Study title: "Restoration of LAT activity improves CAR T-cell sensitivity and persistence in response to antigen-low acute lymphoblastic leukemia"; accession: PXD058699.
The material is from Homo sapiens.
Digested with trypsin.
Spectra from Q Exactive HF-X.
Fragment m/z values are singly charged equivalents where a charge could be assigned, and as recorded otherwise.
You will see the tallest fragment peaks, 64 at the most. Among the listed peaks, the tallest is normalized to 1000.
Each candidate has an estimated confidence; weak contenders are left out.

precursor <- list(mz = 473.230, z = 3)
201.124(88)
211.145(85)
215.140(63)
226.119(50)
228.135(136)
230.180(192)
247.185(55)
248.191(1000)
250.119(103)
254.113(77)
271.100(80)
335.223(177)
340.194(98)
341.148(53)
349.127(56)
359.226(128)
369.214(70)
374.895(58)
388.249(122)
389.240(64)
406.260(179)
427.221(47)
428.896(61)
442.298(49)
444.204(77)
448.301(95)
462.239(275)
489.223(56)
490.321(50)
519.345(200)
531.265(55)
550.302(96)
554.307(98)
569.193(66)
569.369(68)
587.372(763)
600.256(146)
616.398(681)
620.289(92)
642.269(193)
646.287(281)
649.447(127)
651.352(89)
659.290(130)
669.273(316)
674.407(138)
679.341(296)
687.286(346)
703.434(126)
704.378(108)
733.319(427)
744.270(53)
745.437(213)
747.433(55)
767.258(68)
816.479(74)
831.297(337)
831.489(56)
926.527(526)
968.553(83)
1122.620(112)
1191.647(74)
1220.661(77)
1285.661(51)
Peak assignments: y2 = 248.191, y3 = 335.223, y4 = 406.260, y5 = 519.345, y6 = 616.398, y7 = 703.434, y8 = 831.489, y9 = 968.553, y11 = 1122.620, y2-18 = 230.180, y4-18 = 388.249, y12-98 = 1191.647, b5-98 = 489.223, b5-18 = 569.193, b6-18(2+) = 349.127, internal SPLA = 369.214
ID: QS[+79.9663]PGHQSPLASPK[+4.0251] - almost certain
Mods: phosphorylation on S2 and a SILAC label on K13
Calculated mass: 1416.6701 Da
Explained intensity: 32%
Backbone bonds with an ion: 9 of 12
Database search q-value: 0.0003
Neutral mass: 1416.668 Da
Order taken from the database: Q1-S2, P3-G4, P12-K13